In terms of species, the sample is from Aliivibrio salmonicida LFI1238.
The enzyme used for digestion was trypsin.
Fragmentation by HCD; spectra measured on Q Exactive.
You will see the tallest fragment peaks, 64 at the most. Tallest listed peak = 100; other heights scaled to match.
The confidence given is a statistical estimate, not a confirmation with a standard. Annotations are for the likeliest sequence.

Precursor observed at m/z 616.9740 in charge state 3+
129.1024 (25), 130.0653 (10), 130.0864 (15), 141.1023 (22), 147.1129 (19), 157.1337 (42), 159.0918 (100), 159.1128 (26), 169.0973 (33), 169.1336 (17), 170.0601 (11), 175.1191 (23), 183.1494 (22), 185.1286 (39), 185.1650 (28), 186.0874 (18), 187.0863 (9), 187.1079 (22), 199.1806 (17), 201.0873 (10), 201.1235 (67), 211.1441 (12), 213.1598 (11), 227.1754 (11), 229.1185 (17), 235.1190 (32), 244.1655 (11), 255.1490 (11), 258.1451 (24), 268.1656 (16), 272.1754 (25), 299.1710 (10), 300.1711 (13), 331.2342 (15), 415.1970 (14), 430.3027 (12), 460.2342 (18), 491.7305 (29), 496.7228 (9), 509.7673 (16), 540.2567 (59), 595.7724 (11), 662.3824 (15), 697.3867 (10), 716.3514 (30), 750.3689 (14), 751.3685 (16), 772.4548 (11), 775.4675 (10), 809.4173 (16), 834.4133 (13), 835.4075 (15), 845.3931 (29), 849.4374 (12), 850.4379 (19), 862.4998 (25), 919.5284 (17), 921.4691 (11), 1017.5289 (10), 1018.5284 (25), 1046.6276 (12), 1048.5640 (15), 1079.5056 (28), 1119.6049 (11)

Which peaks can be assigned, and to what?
{"W immonium": 159.0918, "a2": 201.1235, "y10(2+)": 540.2567, "y7": 716.3514, "y9(2+)": 491.7305, "y8": 845.3931, "y10": 1079.5056, "y1": 175.1191, "y4": 460.2342, "b2": 229.1185, "b3": 415.1970, "y11-H2O(2+)": 595.7724}

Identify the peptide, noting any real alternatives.
DLWILEPHEGAQPGMR (0.99)
Looks chimeric with: LAEFDNIVALK (2+), giving y1 147.1129, b2 185.1286, y3 331.2342, y4 430.3027, y7 772.4548, y8 919.5284, y9 1048.5640, y10 1119.6049